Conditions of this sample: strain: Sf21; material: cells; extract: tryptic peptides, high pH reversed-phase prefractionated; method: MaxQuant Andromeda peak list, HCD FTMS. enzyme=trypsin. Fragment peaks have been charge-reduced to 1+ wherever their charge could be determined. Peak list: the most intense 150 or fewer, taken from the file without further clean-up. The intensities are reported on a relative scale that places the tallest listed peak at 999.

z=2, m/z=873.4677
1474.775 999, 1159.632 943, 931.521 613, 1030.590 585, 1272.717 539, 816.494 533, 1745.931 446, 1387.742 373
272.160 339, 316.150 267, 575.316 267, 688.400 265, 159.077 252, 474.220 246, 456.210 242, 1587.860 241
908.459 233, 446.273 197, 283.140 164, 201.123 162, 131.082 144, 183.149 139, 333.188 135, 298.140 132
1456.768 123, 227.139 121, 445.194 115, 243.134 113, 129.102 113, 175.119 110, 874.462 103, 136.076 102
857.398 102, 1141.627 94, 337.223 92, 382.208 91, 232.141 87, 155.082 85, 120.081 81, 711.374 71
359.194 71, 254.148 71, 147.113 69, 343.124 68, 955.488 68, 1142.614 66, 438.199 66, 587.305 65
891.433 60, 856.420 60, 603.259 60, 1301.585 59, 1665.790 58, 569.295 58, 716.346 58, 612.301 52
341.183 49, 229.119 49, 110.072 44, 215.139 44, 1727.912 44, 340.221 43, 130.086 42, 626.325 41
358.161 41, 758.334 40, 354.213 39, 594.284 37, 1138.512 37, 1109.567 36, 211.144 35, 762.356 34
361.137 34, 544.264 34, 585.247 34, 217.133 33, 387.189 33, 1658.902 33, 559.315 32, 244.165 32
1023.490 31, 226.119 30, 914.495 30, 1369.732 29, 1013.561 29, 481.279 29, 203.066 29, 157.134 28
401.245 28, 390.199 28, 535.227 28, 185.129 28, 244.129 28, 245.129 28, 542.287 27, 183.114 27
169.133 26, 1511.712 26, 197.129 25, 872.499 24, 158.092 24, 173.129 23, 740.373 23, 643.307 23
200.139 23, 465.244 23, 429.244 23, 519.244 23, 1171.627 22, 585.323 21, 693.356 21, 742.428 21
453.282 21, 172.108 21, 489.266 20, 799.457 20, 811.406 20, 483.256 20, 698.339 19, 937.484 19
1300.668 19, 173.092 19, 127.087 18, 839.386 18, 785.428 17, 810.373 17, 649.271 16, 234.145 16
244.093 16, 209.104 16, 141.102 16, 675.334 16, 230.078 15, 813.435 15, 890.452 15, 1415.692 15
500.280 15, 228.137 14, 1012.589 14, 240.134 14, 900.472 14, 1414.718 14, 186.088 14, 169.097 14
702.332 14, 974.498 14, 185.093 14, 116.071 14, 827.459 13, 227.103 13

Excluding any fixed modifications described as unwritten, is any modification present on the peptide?
No, nothing to report.

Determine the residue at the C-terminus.
The residue is arginine (R).

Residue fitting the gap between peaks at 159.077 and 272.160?
Gap: 113.083 | Match: leucine or isoleucine (L/I) | Residue mass: 113.084

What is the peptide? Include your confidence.
SAISDIEVDKIELTGR [very high]

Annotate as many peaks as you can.
131.082 -> a2, 157.134 -> int(AI-CO), 158.092 -> y1-NH3, 159.077 -> b2, 173.129 -> int(IS-CO), 175.119 -> y1, 183.114 -> int(IS-H2O), 185.129 -> int(AI), 197.129 -> int(LT-H2O), 201.123 -> int(IS), 203.066 -> int(SD), 215.139 -> int(LT), 229.119 -> int(DI), 232.141 -> y2, 243.134 -> int(IE), 244.129 -> int(DK), 244.165 -> a3, 254.148 -> b3-H2O, 272.160 -> b3, 298.140 -> int(ISD-H2O), 316.150 -> int(ISD), 333.188 -> y3, 341.183 -> b4-H2O, 358.161 -> int(DIE), 359.194 -> b4, 387.189 -> int(AISD), 429.244 -> y4-NH3, 445.194 -> int(SDIE), 446.273 -> y4, 456.210 -> b5-H2O, 474.220 -> b5, 569.295 -> b6-H2O, 575.316 -> y5, 587.305 -> b6, 688.400 -> y6, 698.339 -> b7-H2O, 716.346 -> b7, 785.428 -> y14-H2O 2+, 816.494 -> y7, 914.495 -> y8-NH3, 931.521 -> y8, 1012.589 -> y9-H2O, 1013.561 -> y9-NH3, 1030.590 -> y9, 1141.627 -> y10-H2O, 1142.614 -> y10-NH3, 1159.632 -> y10, 1171.627 -> b11, 1272.717 -> y11, 1300.668 -> b12, 1369.732 -> y12-H2O, 1387.742 -> y12, 1456.768 -> y13-H2O, 1474.775 -> y13, 1587.860 -> y14, 1658.902 -> y15, 1745.931 -> precursor

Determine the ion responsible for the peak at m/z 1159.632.
What appears at m/z 1159.632 is y10, namely the last 10 residues (EVDKIELTGR), charge 1+.

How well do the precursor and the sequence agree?
With a calculated m/z of 873.4676, the error comes to +0.1 ppm.

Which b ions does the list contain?
b2, b3, b4, b5, b6, b7, b11 and b12.